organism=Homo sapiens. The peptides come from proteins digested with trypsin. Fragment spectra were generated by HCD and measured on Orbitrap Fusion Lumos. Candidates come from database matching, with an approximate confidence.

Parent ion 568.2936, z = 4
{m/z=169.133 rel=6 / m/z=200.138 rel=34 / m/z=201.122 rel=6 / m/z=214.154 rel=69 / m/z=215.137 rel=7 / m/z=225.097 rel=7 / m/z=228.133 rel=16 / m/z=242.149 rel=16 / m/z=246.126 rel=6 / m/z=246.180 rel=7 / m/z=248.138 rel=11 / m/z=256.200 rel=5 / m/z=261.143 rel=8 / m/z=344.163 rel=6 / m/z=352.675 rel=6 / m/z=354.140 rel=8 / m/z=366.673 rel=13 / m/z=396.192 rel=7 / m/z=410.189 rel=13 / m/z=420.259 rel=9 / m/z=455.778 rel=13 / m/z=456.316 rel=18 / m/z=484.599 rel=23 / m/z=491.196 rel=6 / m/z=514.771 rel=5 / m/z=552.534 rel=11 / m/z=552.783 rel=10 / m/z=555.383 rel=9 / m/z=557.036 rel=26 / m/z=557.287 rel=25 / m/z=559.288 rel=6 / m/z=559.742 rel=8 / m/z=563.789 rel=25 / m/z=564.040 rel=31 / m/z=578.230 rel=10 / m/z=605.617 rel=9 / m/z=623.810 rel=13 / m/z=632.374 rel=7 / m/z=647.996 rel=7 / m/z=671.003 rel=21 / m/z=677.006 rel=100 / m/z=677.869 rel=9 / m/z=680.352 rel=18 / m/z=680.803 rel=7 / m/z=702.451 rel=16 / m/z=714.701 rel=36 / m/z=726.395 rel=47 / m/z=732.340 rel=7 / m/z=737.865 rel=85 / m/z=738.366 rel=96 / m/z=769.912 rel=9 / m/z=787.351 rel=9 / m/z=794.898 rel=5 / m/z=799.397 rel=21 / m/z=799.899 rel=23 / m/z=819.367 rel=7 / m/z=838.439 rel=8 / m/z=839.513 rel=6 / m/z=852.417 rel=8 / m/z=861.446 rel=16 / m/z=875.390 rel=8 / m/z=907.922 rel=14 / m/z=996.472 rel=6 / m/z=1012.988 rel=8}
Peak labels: 246.180 -> y2, 456.316 -> y4, 555.383 -> y5, 702.451 -> y6, 839.513 -> y7, 420.259 -> y7^2+, 455.778 -> y8^2+, 677.869 -> y12^2+, 726.395 -> y13^2+, 484.599 -> y13^3+, 769.912 -> y14^2+, 838.439 -> y15^2+, 647.996 -> y17^3+, 677.006 -> y18^3+, 714.701 -> y19^3+, 242.149 -> b2, 732.340 -> b6, 366.673 -> b6^2+, 819.367 -> b7, 410.189 -> b7^2+, 559.742 -> b10^2+, 680.803 -> b12^2+, 907.922 -> b16^2+, 605.617 -> b16^3+, 1012.988 -> b18^2+, 214.154 -> a2, 563.789 -> p-18^4+, 564.040 -> p-17^4+, 201.122 -> int(IS), 225.097 -> int(SH), 354.140 -> int(SHE), 491.196 -> int(SHEH)
Peptide: (cam)-AISHEHSPSDLEAHFVPLVK (tentative) / AISH(cam)EHSPSDLEAHFVPLVK (doubtful) / AISHEH(cam)SPSDLEAHFVPLVK (doubtful)
Same sequence; the site is what is uncertain.